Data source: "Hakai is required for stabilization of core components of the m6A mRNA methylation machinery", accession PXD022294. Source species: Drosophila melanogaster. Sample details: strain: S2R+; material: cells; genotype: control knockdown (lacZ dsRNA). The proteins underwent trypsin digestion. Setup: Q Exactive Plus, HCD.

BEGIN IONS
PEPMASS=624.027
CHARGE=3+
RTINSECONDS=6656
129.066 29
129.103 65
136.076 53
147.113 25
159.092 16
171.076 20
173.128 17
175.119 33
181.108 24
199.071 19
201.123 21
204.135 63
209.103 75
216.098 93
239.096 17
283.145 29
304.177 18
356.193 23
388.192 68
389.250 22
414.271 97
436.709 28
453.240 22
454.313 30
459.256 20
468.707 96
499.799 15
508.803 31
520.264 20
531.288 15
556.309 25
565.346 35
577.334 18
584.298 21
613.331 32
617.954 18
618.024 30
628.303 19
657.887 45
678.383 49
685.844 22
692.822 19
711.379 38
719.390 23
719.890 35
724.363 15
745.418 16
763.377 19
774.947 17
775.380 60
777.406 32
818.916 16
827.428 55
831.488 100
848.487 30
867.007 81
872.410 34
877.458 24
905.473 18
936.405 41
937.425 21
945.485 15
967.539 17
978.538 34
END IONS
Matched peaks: 129.103 [y1-H2O], 147.113 [y1], 181.108 [a2], 204.135 [y2], 209.103 [b2], 304.177 [b3-H2O], 459.256 [y5], 499.799 [b9-H2O 2+], 508.803 [b9 2+], 556.309 [y6], 565.346 [b10 2+], 613.331 [y7], 618.024 [precursor-H2O 3+], 657.887 [b12 2+], 724.363 [y8-NH3], 774.947 [y15 2+], 831.488 [y16 2+], 867.007 [y17 2+]
Call: HALQRPLSLIQGPPGTGK (confidence 99%)
Modified residues: none
Matched intensity: 33%
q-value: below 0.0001
Protein's organism: Drosophila melanogaster
Order not fixed by the main ion series: Q4-L9, P14-T16
Apparently also in the isolation window: TNTDGFKEQGITYPIGK, 3+, precursor 623.65. Ions: 216.098 [b2], 414.271 [y4], 577.334 [y5], 678.383 [y6], 848.487 [y8]